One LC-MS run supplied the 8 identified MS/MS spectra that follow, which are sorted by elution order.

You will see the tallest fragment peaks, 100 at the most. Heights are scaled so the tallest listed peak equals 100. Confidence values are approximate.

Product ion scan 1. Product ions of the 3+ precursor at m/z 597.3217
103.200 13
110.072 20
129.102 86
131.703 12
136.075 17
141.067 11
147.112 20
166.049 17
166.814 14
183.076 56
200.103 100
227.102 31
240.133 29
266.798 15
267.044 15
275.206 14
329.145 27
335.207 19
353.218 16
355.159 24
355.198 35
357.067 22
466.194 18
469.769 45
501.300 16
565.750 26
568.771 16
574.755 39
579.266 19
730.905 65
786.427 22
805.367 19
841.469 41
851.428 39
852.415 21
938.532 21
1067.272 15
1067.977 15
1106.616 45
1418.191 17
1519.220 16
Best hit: AQEPEKPAPPAATPEKK picked at isotope +1 (confidence 99%)
Calculated mass: 1787.9418 Da
Intensity explained: 63%
Bond coverage: 8 of 16
Precursor neutral mass: 1788.943 Da (M+1 peak)
Fragment assignments: 200.10 [b2]; 129.10 [y1-H2O]; 730.91 [y14 2+]; 183.08 [b2-NH3]; 1106.62 [y11]; 469.77 [y9 2+]; 841.47 [y8]; 851.43 [b8]; 355.20 [PEK internal]; 227.10 [EP internal]; 240.13 [PAA internal]; 329.15 [b3]; 355.16 [QEP internal]; 786.43 [y15-H2O 2+]; 938.53 [y9]; 147.11 [y1]; 501.30 [y4]; 275.21 [y2]

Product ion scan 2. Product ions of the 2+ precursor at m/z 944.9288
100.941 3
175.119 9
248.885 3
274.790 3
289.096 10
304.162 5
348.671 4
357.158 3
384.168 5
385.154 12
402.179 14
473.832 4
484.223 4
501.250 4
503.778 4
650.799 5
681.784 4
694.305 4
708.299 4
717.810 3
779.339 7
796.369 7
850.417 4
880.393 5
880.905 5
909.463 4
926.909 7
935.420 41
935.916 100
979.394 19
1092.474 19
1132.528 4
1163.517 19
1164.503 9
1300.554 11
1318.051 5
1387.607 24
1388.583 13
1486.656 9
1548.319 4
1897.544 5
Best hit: QC(+57.02)LVSHALSSENEEER picked at isotope +1 (confidence 99%)
Calculated mass: 1886.8429 Da
Intensity explained: 79%
Bond coverage: 10 of 15
Precursor neutral mass: 1887.843 Da (M+1 peak)
Fragment assignments: 935.92 [p-NH3 2+]; 935.42 [p-H2O 2+]; 1387.61 [y12]; 1163.52 [y10]; 979.39 [y8]; 1092.47 [y9]; 402.18 [b3]; 385.15 [b3-NH3]; 1300.55 [y11]; 289.10 [b2]; 175.12 [y1]; 1486.66 [y13]; 779.34 [b7-NH3]; 796.37 [b7]; 304.16 [y2]; 880.39 [y15 2+]; 384.17 [b3-H2O]; 650.80 [y11 2+]; 694.31 [y12 2+]; 484.22 [b4-NH3]; 501.25 [b4]; 909.46 [b8]

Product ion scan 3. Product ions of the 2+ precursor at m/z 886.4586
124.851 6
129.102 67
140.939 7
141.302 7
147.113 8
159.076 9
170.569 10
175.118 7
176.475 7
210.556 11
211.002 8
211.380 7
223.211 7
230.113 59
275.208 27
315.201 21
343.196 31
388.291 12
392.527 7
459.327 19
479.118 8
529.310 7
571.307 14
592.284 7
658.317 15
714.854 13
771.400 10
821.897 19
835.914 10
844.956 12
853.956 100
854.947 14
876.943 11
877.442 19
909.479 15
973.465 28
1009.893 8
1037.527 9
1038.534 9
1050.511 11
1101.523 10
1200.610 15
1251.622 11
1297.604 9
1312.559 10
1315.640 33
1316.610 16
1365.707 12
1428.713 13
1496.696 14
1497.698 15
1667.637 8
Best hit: TGALLDVQHDM(+15.99)DALKK picked at isotope +1 (confidence 98%)
Calculated mass: 1769.8982 Da
Intensity explained: 77%
Bond coverage: 12 of 15
Precursor neutral mass: 1770.903 Da (M+1 peak)
Fragment assignments: 853.96 [p-CH4SO 2+]; 129.10 [y1-H2O]; 230.11 [b3]; 1315.64 [y11]; 343.20 [b4]; 973.47 [y8]; 275.21 [y2]; 315.20 [a4]; 459.33 [y4]; 877.44 [p-NH3 2+]; 909.48 [y8-CH4SO]; 1497.70 [b14 iso1]; 658.32 [y11 2+]; 1200.61 [y10]; 1496.70 [b14]; 571.31 [b6]; 714.85 [y12 2+]; 1428.71 [y12]; 388.29 [y3]; 876.94 [p-H2O 2+]; 1251.62 [y11-CH4SO]; 1050.51 [b10]; 1101.52 [y9]; 771.40 [y13 2+]; 1312.56 [b12]; 159.08 [b2]; 1038.53 [y9-CH4SO iso1]; 1037.53 [y9-CH4SO]; 1297.60 [y11-H2O]; 147.11 [y1]; 592.28 [y10-NH3 2+]

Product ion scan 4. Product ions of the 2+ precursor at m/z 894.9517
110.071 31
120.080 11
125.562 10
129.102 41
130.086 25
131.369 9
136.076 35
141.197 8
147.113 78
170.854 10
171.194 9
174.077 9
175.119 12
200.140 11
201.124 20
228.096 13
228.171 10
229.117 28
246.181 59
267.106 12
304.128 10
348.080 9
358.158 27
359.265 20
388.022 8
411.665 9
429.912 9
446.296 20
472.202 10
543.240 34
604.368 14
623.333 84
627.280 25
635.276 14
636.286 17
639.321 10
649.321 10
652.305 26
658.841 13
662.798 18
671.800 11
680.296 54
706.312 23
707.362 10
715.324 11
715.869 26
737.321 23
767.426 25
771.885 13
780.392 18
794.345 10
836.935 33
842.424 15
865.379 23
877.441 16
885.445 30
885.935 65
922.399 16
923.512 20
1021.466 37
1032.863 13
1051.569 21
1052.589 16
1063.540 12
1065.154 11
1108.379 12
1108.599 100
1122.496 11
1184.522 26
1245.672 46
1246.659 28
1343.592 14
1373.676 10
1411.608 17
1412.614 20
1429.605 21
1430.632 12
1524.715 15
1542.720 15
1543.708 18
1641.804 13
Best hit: DLENAHGGAGVYSASLVK picked at isotope +1 (confidence 99%)
Calculated mass: 1786.8850 Da
Intensity explained: 77%
Bond coverage: 17 of 17
Precursor neutral mass: 1787.889 Da (M+1 peak)
Fragment assignments: 1108.60 [y12]; 623.33 [y13 2+]; 147.11 [y1]; 885.94 [p-NH3 2+]; 246.18 [y2]; 680.30 [b6]; 1245.67 [y13]; 129.10 [y1-H2O]; 1021.47 [b11]; 136.08 [immonium Y]; 543.24 [b5]; 836.94 [y17 2+]; 110.07 [immonium H]; 885.45 [p-H2O 2+]; 229.12 [b2]; 358.16 [b3]; 1184.52 [b12]; 652.31 [a6]; 715.87 [y15 2+]; 767.43 [y7]; 130.09 [y1-NH3]; 627.28 [b13-H2O 2+]; 865.38 [b9]; 706.31 [b15-H2O 2+]; 737.32 [b7]; 1051.57 [y11]; 446.30 [y4]; 201.12 [a2]; 1412.61 [b15-NH3]; 923.51 [y9]; 359.27 [y3]; 662.80 [b14-H2O 2+]; 780.39 [y16 2+]; 636.29 [b13 2+]; 1411.61 [b15-H2O]; 922.40 [b10]; 1542.72 [b16]; 1524.72 [b16-H2O]; 604.37 [y6]; 658.84 [y14 2+]; 1641.80 [b17]; 771.89 [y16-NH3 2+]; 715.32 [b15 2+]; 671.80 [b14 2+]; 707.36 [y15-NH3 2+]; 794.35 [b8]; 228.17 [y2-H2O]; 472.20 [b4]

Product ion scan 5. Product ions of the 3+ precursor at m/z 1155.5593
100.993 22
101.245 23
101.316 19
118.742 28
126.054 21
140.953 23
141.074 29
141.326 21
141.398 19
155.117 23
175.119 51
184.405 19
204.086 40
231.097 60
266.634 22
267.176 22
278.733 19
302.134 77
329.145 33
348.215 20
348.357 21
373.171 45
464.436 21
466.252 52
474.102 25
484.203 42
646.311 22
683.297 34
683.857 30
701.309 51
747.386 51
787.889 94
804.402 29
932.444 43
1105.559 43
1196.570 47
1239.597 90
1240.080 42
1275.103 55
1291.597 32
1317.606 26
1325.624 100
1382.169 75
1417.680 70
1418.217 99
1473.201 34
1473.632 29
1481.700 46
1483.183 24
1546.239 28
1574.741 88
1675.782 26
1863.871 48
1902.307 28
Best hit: TEAAEQALTASSAQQLSTTPSVTSGNQGPPSPGHR picked at isotope +1 (confidence 90%)
Calculated mass: 3462.6611 Da
Intensity explained: 63%
Bond coverage: 17 of 34
Precursor neutral mass: 3463.656 Da (M+1 peak)
Fragment assignments: 1325.62 [y27 2+]; 787.89 [y16 2+]; 1239.60 [y25 2+]; 1574.74 [y16]; 302.13 [b3]; 1382.17 [y28 2+]; 1417.68 [y29 2+]; 231.10 [b2]; 1275.10 [y26 2+]; 466.25 [y4]; 701.31 [b7]; 747.39 [y7]; 175.12 [y1]; 1863.87 [y19]; 1481.70 [y30 2+]; 373.17 [b4]; 932.44 [y19 2+]; 484.20 [b5-H2O]; 683.30 [b7-H2O]; 1473.20 [y30-NH3 2+]; 329.15 [AEQ internal]; 1291.60 [y13]; 804.40 [y8]; 1546.24 [y31 2+]; 1675.78 [y17]; 646.31 [y13 2+]

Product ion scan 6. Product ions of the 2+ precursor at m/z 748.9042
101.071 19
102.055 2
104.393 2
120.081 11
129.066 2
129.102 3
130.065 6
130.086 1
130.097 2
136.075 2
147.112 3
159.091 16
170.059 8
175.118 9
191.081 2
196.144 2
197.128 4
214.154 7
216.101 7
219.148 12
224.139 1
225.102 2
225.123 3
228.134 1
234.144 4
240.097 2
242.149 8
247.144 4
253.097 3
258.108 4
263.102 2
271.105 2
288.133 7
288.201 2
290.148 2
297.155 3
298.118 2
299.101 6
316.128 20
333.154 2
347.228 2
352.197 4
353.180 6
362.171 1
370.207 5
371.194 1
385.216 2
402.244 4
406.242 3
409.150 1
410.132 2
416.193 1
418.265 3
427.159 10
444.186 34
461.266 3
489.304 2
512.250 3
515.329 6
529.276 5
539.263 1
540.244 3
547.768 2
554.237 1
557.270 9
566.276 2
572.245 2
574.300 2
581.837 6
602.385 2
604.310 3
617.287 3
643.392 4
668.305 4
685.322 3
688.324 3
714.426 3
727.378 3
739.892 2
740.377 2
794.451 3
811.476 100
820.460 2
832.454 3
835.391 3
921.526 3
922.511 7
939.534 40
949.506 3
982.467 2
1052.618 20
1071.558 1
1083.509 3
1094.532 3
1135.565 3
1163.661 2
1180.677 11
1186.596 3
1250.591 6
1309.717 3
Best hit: WEQIQPAQLNLR picked at isotope +1 (confidence 99%)
Calculated mass: 1494.7943 Da
Intensity explained: 68%
Bond coverage: 11 of 11
Precursor neutral mass: 1495.794 Da (M+1 peak)
Fragment assignments: 811.48 [y7]; 939.53 [y8]; 444.19 [b3]; 1052.62 [y9]; 316.13 [b2]; 101.07 [immonium Q]; 159.09 [immonium W]; 1180.68 [y10]; 427.16 [b3-NH3]; 175.12 [y1]; 557.27 [b4]; 242.15 [QI internal]; 214.15 [QI-CO internal]; 922.51 [y8-NH3]; 288.13 [a2]; 353.18 [EQI-H2O internal]; 515.33 [y4]; 370.21 [QIQ internal]; 529.28 [a4]; 258.11 [EQ internal]; 402.24 [y3]; 643.39 [y5]; 668.31 [b5-NH3]; 794.45 [y7-NH3]; 406.24 [y7 2+]; 714.43 [y6]; 540.24 [b4-NH3]; 685.32 [b5]; 1309.72 [y11]; 297.16 [QPA internal]; 288.20 [y2]; 385.22 [y3-NH3]; 739.89 [p-NH3 2+]; 240.10 [EQ-H2O internal]; 102.06 [immonium E]; 298.12 [b2-H2O]; 228.13 [LN internal]; 416.19 [a3]; 371.19 [EQI internal]; 539.26 [b4-H2O]

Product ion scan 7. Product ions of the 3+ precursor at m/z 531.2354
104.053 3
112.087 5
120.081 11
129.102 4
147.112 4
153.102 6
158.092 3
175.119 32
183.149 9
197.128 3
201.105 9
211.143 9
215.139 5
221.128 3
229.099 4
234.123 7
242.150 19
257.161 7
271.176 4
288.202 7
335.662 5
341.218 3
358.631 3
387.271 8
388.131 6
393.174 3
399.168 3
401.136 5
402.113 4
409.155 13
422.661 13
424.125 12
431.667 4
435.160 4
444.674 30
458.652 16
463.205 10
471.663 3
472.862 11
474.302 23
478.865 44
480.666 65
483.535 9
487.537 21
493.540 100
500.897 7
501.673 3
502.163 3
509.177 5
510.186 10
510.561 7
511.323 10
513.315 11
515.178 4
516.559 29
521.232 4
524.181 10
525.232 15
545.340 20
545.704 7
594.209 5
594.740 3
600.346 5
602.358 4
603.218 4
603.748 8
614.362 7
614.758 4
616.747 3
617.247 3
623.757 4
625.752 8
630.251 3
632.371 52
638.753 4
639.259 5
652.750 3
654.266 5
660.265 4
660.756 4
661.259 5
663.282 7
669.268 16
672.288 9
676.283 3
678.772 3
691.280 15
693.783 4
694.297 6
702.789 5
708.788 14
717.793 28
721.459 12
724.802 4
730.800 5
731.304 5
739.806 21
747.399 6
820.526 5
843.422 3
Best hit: LPMFGC(+57.02)TDSASVLR with a calcium ion in place of two protons (+37.947 Da); the site is not settled (confidence 90%)
Precursor neutral mass: 1590.684 Da
Fragment assignments: 493.54 [y13 3+]; 632.37 [y6]; 175.12 [y1]; 474.30 [y4]; 739.81 [y13 2+]; 545.34 [y5]; 691.28 [y12 2+]; 525.23 [p-H2O 3+]; 120.08 [immonium F]; 183.15 [a2]; 211.14 [b2]; 387.27 [y3]; 288.20 [y2]; 614.36 [y6-H2O]; 731.30 [y13-H2O 2+ iso1]; 730.80 [y13-H2O 2+]; 112.09 [immonium R-NH3]; 271.18 [y2-NH3]; 104.05 [immonium M]; 617.25 [y11-NH3 2+]; 393.17 [y7 2+]; 158.09 [y1-NH3]

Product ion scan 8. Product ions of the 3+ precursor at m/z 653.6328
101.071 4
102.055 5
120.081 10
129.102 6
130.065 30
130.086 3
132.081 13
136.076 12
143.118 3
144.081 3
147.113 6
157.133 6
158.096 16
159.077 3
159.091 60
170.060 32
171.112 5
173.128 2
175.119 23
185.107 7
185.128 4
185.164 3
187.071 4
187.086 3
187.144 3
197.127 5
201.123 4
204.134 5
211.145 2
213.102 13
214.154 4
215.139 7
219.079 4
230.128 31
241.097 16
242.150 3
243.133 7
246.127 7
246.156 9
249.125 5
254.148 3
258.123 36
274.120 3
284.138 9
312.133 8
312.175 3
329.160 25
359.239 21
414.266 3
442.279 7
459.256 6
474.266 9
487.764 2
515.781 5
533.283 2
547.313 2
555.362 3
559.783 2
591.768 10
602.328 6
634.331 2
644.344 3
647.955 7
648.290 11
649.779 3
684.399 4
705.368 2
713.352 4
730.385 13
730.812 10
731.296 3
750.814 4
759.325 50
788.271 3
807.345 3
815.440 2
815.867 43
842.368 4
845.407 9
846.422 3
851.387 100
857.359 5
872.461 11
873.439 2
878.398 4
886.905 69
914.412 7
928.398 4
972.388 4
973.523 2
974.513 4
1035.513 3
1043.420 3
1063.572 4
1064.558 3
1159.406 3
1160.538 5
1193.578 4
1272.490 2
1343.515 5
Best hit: WAALGYDISDDQQDIAR with a sodium ion in place of a proton (+21.982 Da); the site is not settled (confidence 90%)
Precursor neutral mass: 1957.877 Da
Fragment assignments: 851.39 [y15 2+]; 886.91 [y16 2+]; 159.09 [immonium W]; 759.33 [y13 2+]; 815.87 [y14 2+]; 258.12 [b2]; 230.13 [a2]; 329.16 [b3]; 175.12 [y1]; 359.24 [y3]; 730.39 [y6]; 136.08 [immonium Y]; 648.29 [p-NH3 3+ iso1]; 730.81 [y12 2+]; 845.41 [y7]; 474.27 [y4]; 246.16 [y2]; 647.96 [p-NH3 3+]; 602.33 [y5]; 157.13 [AL-CO internal]; 171.11 [LG internal]; 185.13 [AL internal]; 750.81 [y13-NH3 2+]; 713.35 [y6-NH3]; 201.12 [IS internal]; 878.40 [y16-NH3 2+]; 101.07 [immonium Q]; 242.15 [ALG internal]; 143.12 [LG-CO internal]; 173.13 [IS-CO internal]

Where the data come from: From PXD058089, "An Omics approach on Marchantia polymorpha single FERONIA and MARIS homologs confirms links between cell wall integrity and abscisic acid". The sample was taken from Marchantia polymorpha. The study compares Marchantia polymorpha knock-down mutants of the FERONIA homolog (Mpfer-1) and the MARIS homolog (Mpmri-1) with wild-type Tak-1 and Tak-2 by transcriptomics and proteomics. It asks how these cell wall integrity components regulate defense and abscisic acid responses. Conditions of this sample: run type: fraction series; material: thallus with rhizoids; pooled conditions: Tak-1, Tak-2, Mpfer-1, Mpmri-1; extract: strong cation exchange fractionation; fraction: SCX fraction 7. The protein sample was treated with trypsin for digestion. Fragmentation was carried out by HCD, with Q Exactive Plus as the instrument.